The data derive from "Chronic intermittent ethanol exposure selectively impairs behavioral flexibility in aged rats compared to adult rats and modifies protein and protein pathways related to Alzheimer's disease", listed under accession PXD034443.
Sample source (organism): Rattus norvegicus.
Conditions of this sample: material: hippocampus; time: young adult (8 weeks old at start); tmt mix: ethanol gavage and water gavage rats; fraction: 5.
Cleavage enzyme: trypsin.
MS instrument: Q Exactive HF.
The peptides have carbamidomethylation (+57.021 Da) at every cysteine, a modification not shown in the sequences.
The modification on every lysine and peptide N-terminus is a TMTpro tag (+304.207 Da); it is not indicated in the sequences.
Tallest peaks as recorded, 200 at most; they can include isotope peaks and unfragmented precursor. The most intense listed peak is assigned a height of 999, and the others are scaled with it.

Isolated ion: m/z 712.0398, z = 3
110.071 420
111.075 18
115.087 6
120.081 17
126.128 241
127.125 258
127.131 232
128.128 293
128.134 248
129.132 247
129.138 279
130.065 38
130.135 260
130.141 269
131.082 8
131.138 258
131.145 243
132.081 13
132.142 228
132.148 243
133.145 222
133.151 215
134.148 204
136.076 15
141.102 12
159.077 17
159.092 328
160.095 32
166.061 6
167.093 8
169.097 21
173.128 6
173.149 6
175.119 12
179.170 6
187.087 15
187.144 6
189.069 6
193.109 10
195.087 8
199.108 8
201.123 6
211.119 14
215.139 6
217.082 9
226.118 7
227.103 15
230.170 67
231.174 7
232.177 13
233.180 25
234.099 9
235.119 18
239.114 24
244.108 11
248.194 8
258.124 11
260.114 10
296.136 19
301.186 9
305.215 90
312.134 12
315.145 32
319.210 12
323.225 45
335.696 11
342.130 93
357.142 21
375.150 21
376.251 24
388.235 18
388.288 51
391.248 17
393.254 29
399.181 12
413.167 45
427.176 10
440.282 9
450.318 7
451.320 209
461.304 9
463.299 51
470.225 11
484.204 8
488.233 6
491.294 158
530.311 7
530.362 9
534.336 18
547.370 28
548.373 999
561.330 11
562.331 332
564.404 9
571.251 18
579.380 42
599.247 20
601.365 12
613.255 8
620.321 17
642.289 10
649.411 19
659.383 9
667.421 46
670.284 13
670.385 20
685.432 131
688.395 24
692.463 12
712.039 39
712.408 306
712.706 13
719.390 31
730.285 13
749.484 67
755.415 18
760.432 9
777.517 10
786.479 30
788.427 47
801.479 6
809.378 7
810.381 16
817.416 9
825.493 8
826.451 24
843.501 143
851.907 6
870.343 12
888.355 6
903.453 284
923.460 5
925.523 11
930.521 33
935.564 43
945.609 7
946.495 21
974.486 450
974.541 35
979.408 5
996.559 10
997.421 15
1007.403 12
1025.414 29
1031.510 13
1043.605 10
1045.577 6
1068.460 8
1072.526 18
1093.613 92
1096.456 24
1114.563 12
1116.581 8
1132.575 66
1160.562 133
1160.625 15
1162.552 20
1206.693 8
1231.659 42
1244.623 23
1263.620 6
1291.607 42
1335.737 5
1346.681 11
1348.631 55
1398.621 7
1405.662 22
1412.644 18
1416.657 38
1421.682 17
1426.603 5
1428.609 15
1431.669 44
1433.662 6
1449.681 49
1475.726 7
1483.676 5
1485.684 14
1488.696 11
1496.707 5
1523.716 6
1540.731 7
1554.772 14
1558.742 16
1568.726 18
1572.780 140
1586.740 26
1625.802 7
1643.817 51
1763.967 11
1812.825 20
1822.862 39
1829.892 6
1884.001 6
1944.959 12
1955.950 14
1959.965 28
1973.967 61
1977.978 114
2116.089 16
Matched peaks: {"451.32": "y(1)", "548.37": "y(2)", "685.43": "y(3)", "786.48": "y(4)", "843.50": "y(5)", "974.54": "y(6)", "1160.63": "y(7)", "1231.66": "y(8)", "1346.68": "y(9)", "1475.73": "y(10)", "1572.78": "y(11)", "1643.82": "y(12)", "491.29": "b(1)", "562.33": "b(2)", "659.38": "b(3)", "788.43": "b(4)", "903.45": "b(5)", "974.49": "b(6)", "1160.56": "b(7)", "1291.61": "b(8)", "1348.63": "b(9)", "1449.68": "b(10)", "1586.74": "b(11)", "530.36": "y(2)-H2O", "667.42": "y(3)-H2O", "825.49": "y(5)-H2O", "1554.77": "y(11)-H2O", "1625.80": "y(12)-H2O", "1431.67": "b(10)-H2O", "1568.73": "b(11)-H2O", "463.30": "a(1)", "534.34": "a(2)", "760.43": "a(4)", "946.50": "a(6)", "1132.58": "a(7)", "1263.62": "a(8)", "1421.68": "a(10)", "1558.74": "a(11)", "712.04": "precursor^3+", "131.08": "internal GT-CO", "141.10": "internal AP-CO", "159.08": "internal GT", "169.10": "internal AP", "189.07": "internal MG", "199.11": "internal PE-CO", "211.12": "internal TH-CO", "227.10": "internal PE", "235.12": "internal HP", "239.11": "internal TH", "258.12": "internal AW", "296.14": "internal GTH", "342.13": "internal PED", "375.15": "internal WMG", "413.17": "internal APED", "427.18": "internal MGTH", "599.25": "internal PEDAW", "730.29": "internal PEDAWM", "110.07": "imm H", "159.09": "imm W", "305.22": "whole tag", "126.13": "reporter ion", "127.13": "reporter ion", "127.13": "reporter ion", "128.13": "reporter ion", "128.13": "reporter ion", "129.13": "reporter ion", "129.14": "reporter ion", "130.14": "reporter ion", "130.14": "reporter ion", "131.14": "reporter ion", "131.15": "reporter ion", "132.14": "reporter ion", "132.15": "reporter ion", "133.15": "reporter ion", "133.15": "reporter ion", "134.15": "reporter ion", "111.08": "imm H isotope", "160.10": "imm W isotope"}
Peptide call: WAPEDAWMGTHPK, very strong
Mods: only the fixed ones
Molecular formula: C86[13C]14H146N20[15N]4O25S
Monoisotopic mass: 2133.0963 Da
Precursor error: +0.6 ppm
Matched intensity: 79%
Protein match: tRNA-splicing endonuclease subunit SEN15 (Tsen15, A6ICT4)
Residues: 30-42
Organism: Rattus norvegicus
Observed mass: 2133.098 Da
Residues the ladder does not order: none
Probably mixed in: APQSIELPAVAGHTLTAR (3+), giving y(1) 175.12, b(3) 601.37, b(4) 688.40, y(7) 755.42, b(5) 801.48, y(8) 826.45, y(9) 925.52, b(6) 930.52, y(10) 996.56, b(7) 1043.61, y(11) 1093.61, y(12) 1206.69, y(13) 1335.74